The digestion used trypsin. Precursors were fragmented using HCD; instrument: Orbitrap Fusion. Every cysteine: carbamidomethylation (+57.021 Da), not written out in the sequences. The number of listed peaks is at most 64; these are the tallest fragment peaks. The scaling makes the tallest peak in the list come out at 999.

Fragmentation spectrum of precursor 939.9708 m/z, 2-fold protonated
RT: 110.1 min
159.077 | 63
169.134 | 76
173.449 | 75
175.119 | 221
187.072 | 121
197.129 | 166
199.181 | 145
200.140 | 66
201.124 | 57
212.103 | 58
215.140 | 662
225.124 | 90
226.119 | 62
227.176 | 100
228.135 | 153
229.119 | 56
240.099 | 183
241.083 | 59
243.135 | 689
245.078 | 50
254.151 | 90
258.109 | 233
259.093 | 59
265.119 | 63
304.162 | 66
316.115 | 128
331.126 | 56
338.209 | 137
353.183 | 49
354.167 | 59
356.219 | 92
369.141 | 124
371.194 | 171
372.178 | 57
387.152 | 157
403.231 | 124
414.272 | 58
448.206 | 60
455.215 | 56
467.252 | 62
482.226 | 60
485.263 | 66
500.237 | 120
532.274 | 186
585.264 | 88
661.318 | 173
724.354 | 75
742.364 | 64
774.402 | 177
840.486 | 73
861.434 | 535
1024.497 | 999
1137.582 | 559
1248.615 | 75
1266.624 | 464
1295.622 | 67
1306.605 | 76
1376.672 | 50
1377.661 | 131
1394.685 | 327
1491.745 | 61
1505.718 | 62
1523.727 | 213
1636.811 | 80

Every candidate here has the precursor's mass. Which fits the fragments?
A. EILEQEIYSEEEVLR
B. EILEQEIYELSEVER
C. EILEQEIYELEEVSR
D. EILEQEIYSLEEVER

Chosen: D (EILEQEIYSLEEVER).

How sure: 0.99
Fragment assignments:
mz,ion
175.119,y1+ +R
304.162,y2+ +E
403.231,y3+ +V
532.274,y4+ +E
661.318,y5+ +E
774.402,y6+ +L
861.434,y7+ +S
1024.497,y8+ +Y
1137.582,y9+ +I
1266.624,y10+ +E
1394.685,y11+ +Q
1523.727,y12+ +E
1636.811,y13+ +L
243.135,b2+ +EI
356.219,b3+ +L
485.263,b4+ +E
742.364,b6+ +QE
1248.615,y10-H2O+
1376.672,y11-H2O+
1377.661,y11-NH3+
1505.718,y12-H2O+
225.124,b2-H2O+
338.209,b3-H2O+
467.252,b4-H2O+
724.354,b6-H2O+
215.140,a2+
199.181,IL-CO internal
201.124,SL internal
227.176,IL internal
229.119,EV internal
240.099,EQ-H2O internal
241.083,EE-H2O internal
258.109,EQ internal
259.093,EE internal
353.183,LEQ-H2O internal
354.167,LEE-H2O internal
369.141,EQE-H2O internal
371.194,LEQ internal
372.178,LEE internal
387.152,EQE internal
500.237,LEQE internal